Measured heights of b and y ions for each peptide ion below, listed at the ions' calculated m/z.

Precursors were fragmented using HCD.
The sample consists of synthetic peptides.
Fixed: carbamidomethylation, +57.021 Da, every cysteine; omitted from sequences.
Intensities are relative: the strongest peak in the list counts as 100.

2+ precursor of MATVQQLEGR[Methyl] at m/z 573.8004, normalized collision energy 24
203.0849: 24 b2
246.1561: 17 y2
304.1326: 19 b3
372.7036: 14 y6(2+)
375.1987: 29 y3
403.2010: 7 b4
422.2378: 5 y7(2+)
472.7616: 37 y8(2+)
488.2827: 18 y4
508.2802: 14 y9(2+)
616.3413: 48 y5
744.3999: 100 y6
843.4683: 31 y7
944.5160: 32 y8
1015.5531: 6 y9

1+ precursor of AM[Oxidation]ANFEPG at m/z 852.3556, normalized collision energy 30
173.0921: 36 y2
219.0798: 100 b2
290.1169: 39 b3
404.1598: 51 b4
551.2283: 67 b5
680.2708: 34 b6

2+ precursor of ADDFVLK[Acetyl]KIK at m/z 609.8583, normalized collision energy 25
147.1128: 21 y1
187.0713: 8 b2
260.1969: 15 y2
302.0983: 27 b3
388.2918: 16 y3
449.1667: 21 b4
459.3128: 44 y7(2+)
516.8262: 100 y8(2+)
548.2351: 18 b5
558.3973: 27 y4
574.3397: 29 y9(2+)
661.3192: 3 b6
671.4814: 69 y5
770.5499: 45 y6
831.4247: 12 b7
917.6182: 15 y7
959.5197: 3 b8
1032.6451: 15 y8
1072.6038: 35 b9

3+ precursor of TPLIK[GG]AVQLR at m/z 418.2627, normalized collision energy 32
175.1190: 22 y1
199.1077: 18 b2
258.1686: 4 y4(2+)
288.2030: 30 y2
312.1918: 29 b3
334.2105: 1 b5(2+)
369.7291: 1 b6(2+)
414.7561: 10 y6(2+)
416.2616: 100 y3
425.2758: 11 b4
471.2982: 9 y7(2+)
515.3300: 59 y4
527.8402: 2 y8(2+)
576.3666: 6 y9(2+)
586.3671: 84 y5
667.4138: 2 b5
738.4509: 3 b6
828.5050: 26 y6
941.5891: 9 y7
1054.6731: 2 y8

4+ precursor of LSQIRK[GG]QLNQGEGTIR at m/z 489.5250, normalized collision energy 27
175.1190: 10 y1
195.1290: 2 y3(2+)
201.1234: 14 b2
223.6397: 2 y4(2+)
288.2030: 11 y2
299.6872: 1 b5(2+)
316.6718: 1 y6(2+)
329.1819: 4 b3
380.7010: 2 y7(2+)
389.2507: 10 y3
399.2350: 4 b9(3+)
441.9212: 2 b10(3+)
442.2660: 3 b4
446.2722: 100 y4
460.9284: 3 b11(3+)
484.7854: 8 b7(2+)
505.2780: 2 y12(3+)
542.9727: 2 y13(3+)
558.2938: 3 y10(2+)
575.3148: 35 y5
585.6589: 9 y14(3+)
594.3270: 1 b15(3+)
598.3489: 9 b9(2+)
614.6696: 36 y15(3+)
632.3362: 61 y6
690.8890: 9 b11(2+)
755.4102: 1 b12(2+)
757.4133: 3 y12(2+)
760.3948: 11 y7
813.9553: 3 y13(2+)
874.4377: 6 y8
968.5636: 4 b7
987.5218: 1 y9

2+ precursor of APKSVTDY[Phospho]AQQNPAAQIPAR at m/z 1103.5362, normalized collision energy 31
169.0972: 13 b2
175.1190: 12 y1
297.1921: 21 b3
343.2088: 100 y3
384.2242: 15 b4
456.2929: 25 y4
483.2926: 20 b5
584.3402: 31 b6
655.3886: 25 y6
699.3672: 17 b7
726.4257: 4 y7
823.4785: 90 y8
937.5214: 44 y9
942.3969: 12 b8
1013.4340: 12 b9
1019.4913: 48 y18(2+)
1065.5800: 24 y10
1068.0177: 21 y19(2+)
1141.4926: 12 b10
1193.6385: 25 y11
1264.6757: 30 y12
1269.5511: 16 b11
1383.5940: 22 b12
1507.7053: 17 y13
1551.6840: 4 b14
1622.7211: 14 b15
1723.7799: 22 y15
1822.8484: 3 y16
1863.8636: 7 b17
1909.8804: 6 y17

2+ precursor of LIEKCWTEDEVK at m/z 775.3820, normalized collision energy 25
147.1128: 26 y1
227.1754: 32 b2
246.1812: 37 y2
356.2180: 23 b3
375.2238: 16 y3
484.3130: 12 b4
490.2508: 12 y4
533.7291: 3 y8(2+)
597.7766: 43 y9(2+)
619.2933: 4 y5
644.3436: 20 b5
652.7950: 21 b10(2+)
662.2979: 100 y10(2+)
718.8400: 33 y11(2+)
720.3410: 23 y6
830.4229: 11 b6
906.4203: 35 y7
931.4706: 4 b7
1066.4509: 87 y8
1175.5402: 15 b9
1194.5459: 28 y9
1304.5828: 30 b10
1323.5885: 36 y10
1403.6511: 13 b11

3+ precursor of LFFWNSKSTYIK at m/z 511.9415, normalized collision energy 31
147.1128: 41 y1
260.1969: 16 y2
261.1598: 61 b2
408.2282: 11 b3
423.2602: 13 y3
470.7585: 17 y8(2+)
524.3079: 14 y4
563.7982: 50 y9(2+)
594.3075: 8 b4
611.3399: 53 y5
637.3324: 52 y10(2+)
710.8666: 24 y11(2+)
826.4669: 8 y7
923.4774: 5 b7
940.5098: 100 y8
1126.5891: 28 y9

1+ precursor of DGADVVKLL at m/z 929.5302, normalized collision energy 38
132.1019: 5 y1
173.0557: 14 b2
244.0928: 28 b3
245.1860: 3 y2
359.1198: 100 b4
373.2809: 12 y3
458.1881: 44 b5
557.2566: 3 b6
685.3515: 2 b7
798.4356: 5 b8

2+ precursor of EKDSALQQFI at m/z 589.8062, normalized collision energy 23
132.1019: 53 y1
279.1703: 100 y2
386.6954: 8 b7(2+)
407.2289: 40 y3
450.7247: 43 b8(2+)
524.2589: 58 b9(2+)
535.2875: 37 y4
644.3250: 35 b6
648.3715: 15 y5
772.3835: 39 b7
900.4421: 87 b8
1047.5105: 39 b9